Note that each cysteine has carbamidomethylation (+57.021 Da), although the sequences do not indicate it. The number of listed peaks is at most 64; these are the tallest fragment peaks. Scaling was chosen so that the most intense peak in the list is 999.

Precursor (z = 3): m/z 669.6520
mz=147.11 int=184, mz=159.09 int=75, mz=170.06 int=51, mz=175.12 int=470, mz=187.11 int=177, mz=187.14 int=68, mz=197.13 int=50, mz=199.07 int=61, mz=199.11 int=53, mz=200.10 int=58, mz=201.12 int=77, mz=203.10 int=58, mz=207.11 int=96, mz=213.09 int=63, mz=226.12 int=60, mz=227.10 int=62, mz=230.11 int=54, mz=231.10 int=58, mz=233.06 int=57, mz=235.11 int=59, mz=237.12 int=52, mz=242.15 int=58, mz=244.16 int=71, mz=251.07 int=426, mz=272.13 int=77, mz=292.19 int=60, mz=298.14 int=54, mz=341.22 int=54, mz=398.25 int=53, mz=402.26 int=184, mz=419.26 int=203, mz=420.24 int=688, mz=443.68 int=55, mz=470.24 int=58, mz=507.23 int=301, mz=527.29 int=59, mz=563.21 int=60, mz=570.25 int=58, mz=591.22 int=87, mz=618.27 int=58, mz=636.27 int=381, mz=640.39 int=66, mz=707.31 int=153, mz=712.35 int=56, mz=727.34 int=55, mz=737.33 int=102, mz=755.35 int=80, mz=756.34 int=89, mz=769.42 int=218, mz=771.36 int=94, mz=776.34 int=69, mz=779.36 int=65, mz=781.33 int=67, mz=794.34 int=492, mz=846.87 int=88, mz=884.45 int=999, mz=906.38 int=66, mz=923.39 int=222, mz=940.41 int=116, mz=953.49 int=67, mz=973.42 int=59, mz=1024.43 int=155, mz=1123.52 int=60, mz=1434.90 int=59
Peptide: LQRELEDVTESAESMNR
Confidence: 99%
Chemical formula: C80H135N25O33S
Explained intensity: 47%
Bond coverage: 12 of 16
Fragment annotation: y1 (175.12); internal VT (201.12); internal TE-CO (203.10); internal TE-H2O (213.09); internal TE (231.10); b2 (242.15); y2-NH3 (272.13); b3 (398.25); y4 (507.23); b4 (527.29); y5-H2O (618.27); y5 (636.27); y6 (707.31); b6 (769.42); y7-H2O (776.34); y7 (794.34); b7 (884.45); y8 (923.39); y9 (1024.43)

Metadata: Organism of origin: Homo sapiens. Recorded for this sample: material: colon mucosa biopsy; clinical group: rheumatoid arthritis, gastrointestinal healthy; method: label-free LC-MS/MS, Q Exactive Plus, positive DDA. Protease used: trypsin. The technique used to fragment the peptides was HCD.